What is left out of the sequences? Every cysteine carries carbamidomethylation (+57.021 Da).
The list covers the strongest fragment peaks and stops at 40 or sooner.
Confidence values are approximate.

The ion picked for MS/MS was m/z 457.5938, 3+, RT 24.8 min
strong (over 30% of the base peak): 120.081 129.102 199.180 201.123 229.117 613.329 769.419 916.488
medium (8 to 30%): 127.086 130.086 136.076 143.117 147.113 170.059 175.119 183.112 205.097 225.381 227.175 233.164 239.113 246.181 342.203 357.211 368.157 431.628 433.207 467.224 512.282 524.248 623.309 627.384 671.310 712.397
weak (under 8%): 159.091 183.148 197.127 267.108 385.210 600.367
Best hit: ILDLFGVTHEVK
Certainty: 0.99
Modifications: none
Monoisotopic mass: 1369.7606 Da
Precursor error: -0.7 ppm
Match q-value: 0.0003
Observed mass: 1369.760 Da
Fragment assignments: {"y1+": 147.113, "y2+": 246.181, "y4+": 512.282, "y5+": 613.329, "y6+": 712.397, "y7+": 769.419, "y7++": 385.210, "y8+": 916.488, "b2+": 227.175, "b3+": 342.203, "y1-H2O+": 129.102, "y1-NH3+": 130.086, "y3-H2O+": 357.211, "a2+": 199.180, "int(VT-H2O)": 183.112, "int(VT)": 201.123, "int(FG)": 205.097, "int(LD)": 229.117, "int(TH)": 239.113, "int(HE)": 267.108, "int(THE)": 368.157, "int(DLFG)": 433.207, "int(VTHE)": 467.224, "immonium F": 120.081}

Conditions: Organism: Arabidopsis thaliana. Recorded for this sample: material: anthers; time: flower stage 12-15; extract: immunoprecipitate. The digestion used trypsin. MS2 spectra: HCD, acquired on LTQ.